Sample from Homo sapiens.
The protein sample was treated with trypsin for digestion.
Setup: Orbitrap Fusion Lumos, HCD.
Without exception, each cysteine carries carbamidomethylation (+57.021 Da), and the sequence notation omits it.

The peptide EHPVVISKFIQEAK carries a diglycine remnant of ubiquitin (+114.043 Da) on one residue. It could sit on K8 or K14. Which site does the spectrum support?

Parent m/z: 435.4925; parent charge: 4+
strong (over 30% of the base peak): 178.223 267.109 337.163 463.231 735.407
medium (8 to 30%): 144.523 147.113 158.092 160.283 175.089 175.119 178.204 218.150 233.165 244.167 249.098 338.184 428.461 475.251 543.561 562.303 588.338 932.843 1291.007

It sits on K8: EHPVVISK(+114.04)FIQEAK. Agreement with y_2 at 218.150, y_5 at 588.338 and y_6 at 735.407 is found for K8 but not for K14.

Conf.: 0.99
Ions assigned:
* 267.109 = b_2
* 735.407 = y_6
* 463.231 = b_4
* 562.303 = b_5
* 249.098 = b_2-18
* 218.150 = y_2
* 588.338 = y_5
* 475.251 = y_4
* 147.113 = y_1